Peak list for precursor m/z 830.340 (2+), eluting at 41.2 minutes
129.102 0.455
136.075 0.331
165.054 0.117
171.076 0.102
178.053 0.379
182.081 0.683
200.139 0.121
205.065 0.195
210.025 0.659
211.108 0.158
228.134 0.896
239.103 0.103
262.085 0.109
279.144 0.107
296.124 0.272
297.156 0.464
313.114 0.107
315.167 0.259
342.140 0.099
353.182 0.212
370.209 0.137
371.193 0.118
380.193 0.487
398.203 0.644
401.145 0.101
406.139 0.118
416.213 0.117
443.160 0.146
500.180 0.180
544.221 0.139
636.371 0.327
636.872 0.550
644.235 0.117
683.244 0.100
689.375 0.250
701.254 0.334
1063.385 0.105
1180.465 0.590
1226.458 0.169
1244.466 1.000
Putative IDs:
1. LNSTPGGGSGMGGSGM[Oxidation]GGY [very strong]
PTMs: oxidation on M16
Elemental formula: C65H102N20O27S2
Intensity explained: 60%
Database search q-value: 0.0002
Protein's organism: Homo sapiens
Precursor neutral mass: 1658.665 Da
Residues whose order the peaks leave open: L1-N2, P5-M11, G13-S14
Identified fragments:
Imm-Y 136.08
y1 182.08
a2 200.14
internal GM[Oxidation] 205.07
b2-NH3 211.11
b2 228.13
y2 239.10
internal GM[Oxidation]G 262.09
y3 296.12
b3-H2O 297.16
b3 315.17
b4-H2O 398.20
b4 416.21
y4 443.16
y5 500.18
y7 644.24
y8-H2O 683.24
y8 701.25
y15-CH4SO 1180.47
y15-H2O 1226.46
y15 1244.47

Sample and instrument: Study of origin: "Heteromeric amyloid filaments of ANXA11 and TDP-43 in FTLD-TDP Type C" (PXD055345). Taxon: Homo sapiens. Sample details: material: prefrontal cortex, sarkosyl-insoluble filament extract; clinical group: FTLD-TDP type C; extract: sarkosyl-insoluble, chymotrypsin digest; fraction: 2. Proteins were cut into peptides with chymotrypsin. The fragmentation method was HCD, and the measurements were made on Q Exactive Plus.